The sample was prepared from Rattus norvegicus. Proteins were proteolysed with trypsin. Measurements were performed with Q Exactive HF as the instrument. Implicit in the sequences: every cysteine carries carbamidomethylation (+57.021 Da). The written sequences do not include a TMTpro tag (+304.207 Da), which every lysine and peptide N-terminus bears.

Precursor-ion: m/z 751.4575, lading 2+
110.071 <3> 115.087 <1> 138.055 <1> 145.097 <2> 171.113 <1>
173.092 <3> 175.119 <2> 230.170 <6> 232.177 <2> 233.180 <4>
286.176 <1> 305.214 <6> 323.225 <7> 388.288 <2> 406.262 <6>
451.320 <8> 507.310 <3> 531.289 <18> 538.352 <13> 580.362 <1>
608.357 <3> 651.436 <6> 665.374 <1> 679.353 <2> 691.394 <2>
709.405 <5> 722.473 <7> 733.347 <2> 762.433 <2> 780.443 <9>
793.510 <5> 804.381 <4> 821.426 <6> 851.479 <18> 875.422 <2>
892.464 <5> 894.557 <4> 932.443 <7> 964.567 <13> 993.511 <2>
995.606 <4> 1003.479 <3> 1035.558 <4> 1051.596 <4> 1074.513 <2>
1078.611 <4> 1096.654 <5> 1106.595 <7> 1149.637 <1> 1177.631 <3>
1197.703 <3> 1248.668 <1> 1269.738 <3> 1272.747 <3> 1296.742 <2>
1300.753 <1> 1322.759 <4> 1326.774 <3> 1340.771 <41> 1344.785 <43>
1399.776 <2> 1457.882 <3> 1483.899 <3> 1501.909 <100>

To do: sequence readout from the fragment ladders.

The precursor's neutral mass is 1500.900 Da, given m/z 751.4575 and charge 2+.

y series from the C-terminal end, starting value H2O + H+ (19.018):
y1 451.320: +432.302 = K(+304.21)
y2 538.352: +87.032 = S
y3 651.436: +113.084 = L/I
y4 722.473: +71.037 = A
y5 793.510: +71.037 = A
y6 894.557: +101.047 = T
y7 995.606: +101.049 = T
y8 1096.654: +101.048 = T
Beyond the last y ion, up to the whole peptide (MH+): 405.25 = T with the terminal +304.21

b series | from N-terminus | start H+ (1.007):
b1 406.262: +405.255 = T with the terminal +304.21
b2 507.310: +101.048 = T
b3 608.357: +101.047 = T
b4 709.405: +101.048 = T
b5 780.443: +71.038 = A
b6 851.479: +71.036 = A
b7 964.567: +113.088 = L/I
b8 1051.596: +87.029 = S
Gap from the last b ion to MH+ - H2O: 432.30 = K(+304.21)

TTTTAAISK is the matched peptide, and its calculated mass is 1500.901 Da. Telling L from I takes more than these masses.

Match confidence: secure, 99%
Peak annotations: 1501.909 parent, 851.479 b6, 964.567 b7, 538.352 y2, 780.443 b5, 451.320 y1, 722.473 y4, 651.436 y3, 406.262 b1, 305.214 whole tag, 709.405 b4, 793.510 y5, 1096.654 y8, 1051.596 b8, 894.557 y6, 995.606 y7, 608.357 b3, 507.310 b2, 762.433 b5-H2O, 691.394 b4-H2O, 580.362 a3